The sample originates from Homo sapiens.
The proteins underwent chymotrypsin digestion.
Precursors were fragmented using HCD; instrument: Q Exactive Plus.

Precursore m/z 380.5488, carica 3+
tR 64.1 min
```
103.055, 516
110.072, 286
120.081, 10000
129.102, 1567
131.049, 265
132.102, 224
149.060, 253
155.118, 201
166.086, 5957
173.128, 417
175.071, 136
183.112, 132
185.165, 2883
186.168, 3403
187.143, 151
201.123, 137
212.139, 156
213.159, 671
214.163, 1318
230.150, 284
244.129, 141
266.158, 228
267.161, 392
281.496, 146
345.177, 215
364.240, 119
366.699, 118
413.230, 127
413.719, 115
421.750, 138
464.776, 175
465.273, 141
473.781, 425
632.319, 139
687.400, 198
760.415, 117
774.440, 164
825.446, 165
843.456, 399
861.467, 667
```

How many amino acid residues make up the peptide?
Residues: 10.

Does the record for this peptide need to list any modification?
No, there is none to report.

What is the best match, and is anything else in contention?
{"TKDKTLSSIF": "98%"}

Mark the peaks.
166.086 → y1
230.150 → b2
345.177 → b3
687.400 → b6
774.440 → b7
861.467 → b8
212.139 → b2-H2O
843.456 → b8-H2O
173.128 → int. LS-CO
175.071 → int. SS
183.112 → int. LS-H2O
201.123 → int. LS
244.129 → int. KD
120.081 → imm(F)

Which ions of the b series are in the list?
b2, b3, b6, b7 and b8.

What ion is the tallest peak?
The peak at m/z 120.081 is imm(F): the immonium ion of phenylalanine.

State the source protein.
ATP synthase mitochondrial F1 complex assembly factor 1 (ATPAF1, Q5TC12), residues 139 to 148.